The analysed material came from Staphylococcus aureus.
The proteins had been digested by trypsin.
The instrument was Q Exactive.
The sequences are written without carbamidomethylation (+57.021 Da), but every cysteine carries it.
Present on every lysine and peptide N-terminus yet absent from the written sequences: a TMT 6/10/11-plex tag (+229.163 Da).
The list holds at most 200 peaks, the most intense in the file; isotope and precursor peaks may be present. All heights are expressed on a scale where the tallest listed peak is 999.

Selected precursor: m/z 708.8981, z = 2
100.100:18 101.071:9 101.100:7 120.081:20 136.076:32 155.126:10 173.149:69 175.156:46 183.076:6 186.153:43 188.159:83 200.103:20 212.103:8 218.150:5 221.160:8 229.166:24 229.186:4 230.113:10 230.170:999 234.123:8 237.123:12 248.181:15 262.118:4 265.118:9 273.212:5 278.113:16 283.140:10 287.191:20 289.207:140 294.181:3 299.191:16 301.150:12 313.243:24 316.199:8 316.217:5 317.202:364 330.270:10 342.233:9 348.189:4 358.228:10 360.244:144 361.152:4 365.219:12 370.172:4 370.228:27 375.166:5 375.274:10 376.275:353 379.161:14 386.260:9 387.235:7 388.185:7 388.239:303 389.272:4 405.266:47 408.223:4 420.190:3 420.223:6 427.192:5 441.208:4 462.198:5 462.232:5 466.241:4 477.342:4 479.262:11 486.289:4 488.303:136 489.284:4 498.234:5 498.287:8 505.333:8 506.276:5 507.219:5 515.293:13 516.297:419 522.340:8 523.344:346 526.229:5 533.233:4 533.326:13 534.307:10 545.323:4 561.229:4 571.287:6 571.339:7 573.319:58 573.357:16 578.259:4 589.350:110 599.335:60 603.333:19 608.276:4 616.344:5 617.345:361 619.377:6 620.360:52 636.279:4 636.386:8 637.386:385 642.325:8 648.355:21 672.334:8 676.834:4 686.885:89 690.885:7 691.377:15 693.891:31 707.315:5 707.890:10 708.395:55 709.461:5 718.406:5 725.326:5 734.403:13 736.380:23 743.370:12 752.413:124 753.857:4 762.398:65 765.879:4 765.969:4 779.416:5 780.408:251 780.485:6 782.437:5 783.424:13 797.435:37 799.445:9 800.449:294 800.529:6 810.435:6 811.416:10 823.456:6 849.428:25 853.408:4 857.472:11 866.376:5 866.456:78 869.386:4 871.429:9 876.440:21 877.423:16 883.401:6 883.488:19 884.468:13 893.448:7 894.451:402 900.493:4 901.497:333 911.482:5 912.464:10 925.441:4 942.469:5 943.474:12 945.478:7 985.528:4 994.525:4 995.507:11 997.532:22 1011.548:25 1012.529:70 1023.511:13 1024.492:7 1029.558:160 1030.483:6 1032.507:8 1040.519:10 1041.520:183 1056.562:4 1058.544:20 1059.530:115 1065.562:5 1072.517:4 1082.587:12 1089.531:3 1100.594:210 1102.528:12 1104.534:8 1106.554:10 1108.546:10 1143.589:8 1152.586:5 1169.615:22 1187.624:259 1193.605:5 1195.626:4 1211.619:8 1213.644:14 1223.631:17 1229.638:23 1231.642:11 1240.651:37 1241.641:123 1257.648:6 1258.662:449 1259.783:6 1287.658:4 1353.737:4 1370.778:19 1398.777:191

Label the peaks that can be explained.
ion	m/z
y1 +K	376.275
y2 +F	523.344
y3 +N	637.386
y4 +Y	800.449
y5 +T	901.497
y6 +Q	1029.558
y7 +A	1100.594
b1 +S	317.202
b2 +A	388.239
b3 +Q	516.297
b4 +T	617.345
b5 +Y	780.408
b6 +N	894.451
b7 +F	1041.520
y2-H2O	505.333
y3-H2O	619.377
y3-NH3	620.360
y4-H2O	782.437
y4-NH3	783.424
y5-H2O	883.488
y5-NH3	884.468
y6-H2O	1011.548
y6-NH3	1012.529
y6-H2O^2	506.276
y7-H2O	1082.587
b2-H2O	370.228
b3-H2O	498.287
b4-H2O	599.335
b5-H2O	762.398
b6-H2O	876.440
b6-NH3	877.423
b7-H2O	1023.511
b7-NH3	1024.492
a1	289.207
a2	360.244
a3	488.303
a4	589.350
a5	752.413
a6	866.456
internal AQ	200.103
internal QT-H2O	212.103
internal QT	230.113
internal NF-CO	234.123
internal TY-CO	237.123
internal NF	262.118
internal TY	265.118
internal YN	278.113
internal AQT-H2O	283.140
internal AQT	301.150
internal TYN-H2O	361.152
internal TYN	379.161
internal QTYN	507.219
internal TYNF	526.229
imm. Q	101.071
imm. F	120.081
imm. Y	136.076
cleaved tag	230.170

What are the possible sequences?
SAQTYNFK - 99%

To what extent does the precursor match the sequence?
Theoretical m/z = 708.8980, thus error = +0.1 ppm.

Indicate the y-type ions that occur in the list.
y1, y2, y3, y4, y5, y6 and y7.

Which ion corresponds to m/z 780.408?
The m/z 780.408 peak is b5, meaning the first 5 residues (SAQTY), charge 1+.

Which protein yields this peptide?
Dihydrolipoyl dehydrogenase (pdhD, P0A0E8), residues 134 to 141; the same sequence is also encoded elsewhere (other genes: 5).